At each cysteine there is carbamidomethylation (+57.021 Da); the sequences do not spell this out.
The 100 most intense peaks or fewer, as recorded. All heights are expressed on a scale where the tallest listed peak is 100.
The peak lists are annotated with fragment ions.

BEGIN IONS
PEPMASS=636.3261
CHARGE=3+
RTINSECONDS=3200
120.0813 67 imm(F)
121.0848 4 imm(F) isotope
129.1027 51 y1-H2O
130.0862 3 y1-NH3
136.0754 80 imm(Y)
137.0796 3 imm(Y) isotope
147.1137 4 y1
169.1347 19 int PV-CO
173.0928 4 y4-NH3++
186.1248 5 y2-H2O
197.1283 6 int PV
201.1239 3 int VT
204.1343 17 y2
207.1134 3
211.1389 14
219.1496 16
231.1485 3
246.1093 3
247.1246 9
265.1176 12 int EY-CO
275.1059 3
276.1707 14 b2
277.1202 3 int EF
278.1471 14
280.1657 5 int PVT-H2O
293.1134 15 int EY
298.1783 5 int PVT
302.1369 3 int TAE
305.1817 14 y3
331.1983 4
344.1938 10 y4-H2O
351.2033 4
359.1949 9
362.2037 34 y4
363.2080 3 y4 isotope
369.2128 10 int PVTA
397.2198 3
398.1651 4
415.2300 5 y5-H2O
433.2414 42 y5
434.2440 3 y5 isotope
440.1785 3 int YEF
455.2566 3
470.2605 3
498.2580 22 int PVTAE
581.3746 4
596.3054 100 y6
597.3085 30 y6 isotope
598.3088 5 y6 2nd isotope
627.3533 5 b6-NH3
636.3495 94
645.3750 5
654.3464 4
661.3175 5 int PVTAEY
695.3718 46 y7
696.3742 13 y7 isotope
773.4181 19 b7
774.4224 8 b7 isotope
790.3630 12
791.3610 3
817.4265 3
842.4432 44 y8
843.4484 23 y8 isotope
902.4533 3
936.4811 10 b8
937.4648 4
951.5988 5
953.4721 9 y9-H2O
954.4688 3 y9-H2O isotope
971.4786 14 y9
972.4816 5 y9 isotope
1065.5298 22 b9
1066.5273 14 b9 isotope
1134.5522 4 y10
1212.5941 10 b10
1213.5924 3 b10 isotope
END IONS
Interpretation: FKPVTAEYEFVYAGTGK (99%)
Theoretical neutral mass: 1905.9513 Da
Precursor error: +2.7 ppm
Explained intensity: 79%
Cleavages seen: 11 of 16
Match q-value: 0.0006
Protein's organism: Brucella abortus
Cleavage: one end was not made by the enzyme

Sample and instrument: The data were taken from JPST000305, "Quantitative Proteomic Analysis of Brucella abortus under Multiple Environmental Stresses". The sample was prepared from Brucella abortus. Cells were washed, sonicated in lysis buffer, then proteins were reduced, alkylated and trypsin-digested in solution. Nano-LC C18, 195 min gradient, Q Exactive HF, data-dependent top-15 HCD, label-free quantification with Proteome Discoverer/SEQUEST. Experimental condition: strain: 104-M; material: cells. The sample was digested using trypsin.